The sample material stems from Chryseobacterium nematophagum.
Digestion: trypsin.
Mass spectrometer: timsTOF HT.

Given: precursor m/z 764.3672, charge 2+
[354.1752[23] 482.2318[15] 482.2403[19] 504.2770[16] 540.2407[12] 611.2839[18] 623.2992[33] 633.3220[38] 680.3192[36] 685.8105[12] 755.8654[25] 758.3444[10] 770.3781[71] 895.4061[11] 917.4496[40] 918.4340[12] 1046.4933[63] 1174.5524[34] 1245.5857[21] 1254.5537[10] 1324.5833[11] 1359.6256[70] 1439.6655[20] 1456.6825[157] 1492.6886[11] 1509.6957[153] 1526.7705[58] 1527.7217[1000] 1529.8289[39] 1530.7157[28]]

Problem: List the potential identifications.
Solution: APNAQEFHEETVR
Est. probability: 99%

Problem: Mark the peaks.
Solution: 1527.7217 precursor, 1456.6825 y12, 770.3781 y6, 1359.6256 y11, 1046.4933 y8, 917.4496 y7, 633.3220 y5, 680.3192 y11++, 1174.5524 y9, 623.2992 y10++, 354.1752 b4, 1245.5857 y10, 1439.6655 y12-NH3, 611.2839 b6, 504.2770 y4, 482.2318 b5, 540.2407 PNAQE internal, 895.4061 b8, 1254.5537 b11, 758.3444 b7

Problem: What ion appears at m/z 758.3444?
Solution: The ion at m/z 758.3444 is b7, corresponding to the first 7 residues (APNAQEF), charge 1+.

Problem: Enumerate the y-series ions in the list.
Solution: y4, y5, y6, y7, y8, y9, y10, y11 and y12.